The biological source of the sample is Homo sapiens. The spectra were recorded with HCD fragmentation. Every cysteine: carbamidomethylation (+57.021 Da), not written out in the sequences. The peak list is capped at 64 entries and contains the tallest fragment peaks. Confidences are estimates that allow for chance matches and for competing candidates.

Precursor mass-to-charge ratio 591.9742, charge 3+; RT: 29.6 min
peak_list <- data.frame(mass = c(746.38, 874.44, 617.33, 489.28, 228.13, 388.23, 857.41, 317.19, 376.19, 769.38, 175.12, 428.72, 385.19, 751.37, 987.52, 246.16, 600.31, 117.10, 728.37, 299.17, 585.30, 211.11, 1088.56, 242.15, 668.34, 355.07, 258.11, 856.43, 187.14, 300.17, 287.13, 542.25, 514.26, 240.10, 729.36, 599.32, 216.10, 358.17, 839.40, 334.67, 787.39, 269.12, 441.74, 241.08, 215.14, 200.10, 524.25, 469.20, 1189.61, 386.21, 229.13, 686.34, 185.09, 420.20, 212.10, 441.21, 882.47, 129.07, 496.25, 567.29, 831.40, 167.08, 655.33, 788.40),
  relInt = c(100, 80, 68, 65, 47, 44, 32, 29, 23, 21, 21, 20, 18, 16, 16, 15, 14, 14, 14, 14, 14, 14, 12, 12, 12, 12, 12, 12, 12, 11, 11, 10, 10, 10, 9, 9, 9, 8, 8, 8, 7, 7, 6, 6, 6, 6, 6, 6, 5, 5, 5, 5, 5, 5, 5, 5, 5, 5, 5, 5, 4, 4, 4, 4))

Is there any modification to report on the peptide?
No, none to report.

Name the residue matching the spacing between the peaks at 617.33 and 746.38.
Observed 129.05, residue mass 129.04, matched to glutamate (E).

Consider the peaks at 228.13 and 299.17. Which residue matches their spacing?
The interval measures 71.04 and matches alanine (A), residue mass 71.04.

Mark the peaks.
y1 +R (175.12); y2 +A (246.16); y3 +A (317.19); y4 +A (388.23); y5 +T (489.28); y6 +Q (617.33); y7 +E (746.38); y8 +Q (874.44); y9 +L (987.52); y10 +T (1088.56); y11 +T (1189.61); b2 +VQ (228.13); b3 +A (299.17); b5 +SQ (514.26); b6 +A (585.30); b7 +T (686.34); b8 +T (787.39); y2-NH3 (229.13); y3-NH3 (300.17); y6-H2O (599.32); y6-NH3 (600.31); y7-H2O (728.37); y8-H2O (856.43); y8-NH3 (857.41); y8-H2O^2 (428.72); b2-NH3 (211.11); b5-H2O (496.25); b6-H2O (567.29); b7-H2O (668.34); b8-H2O (769.38); b9-H2O (882.47); TL-CO internal (187.14); QA internal (200.10); TL internal (215.14); SQ internal (216.10); QE-H2O internal (240.10); LQ internal (242.15); QE internal (258.11); QAS-H2O internal (269.12); QAS internal (287.13); ASQA internal (358.17)

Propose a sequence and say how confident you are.
VQASQATTLQEQTAAAR [very strong]

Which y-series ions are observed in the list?
y1, y2, y3, y4, y5, y6, y7, y8, y9, y10 and y11.

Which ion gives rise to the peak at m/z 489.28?
You are looking at y5 at m/z 489.28, which corresponds to the last 5 residues (TAAAR), charge 1+.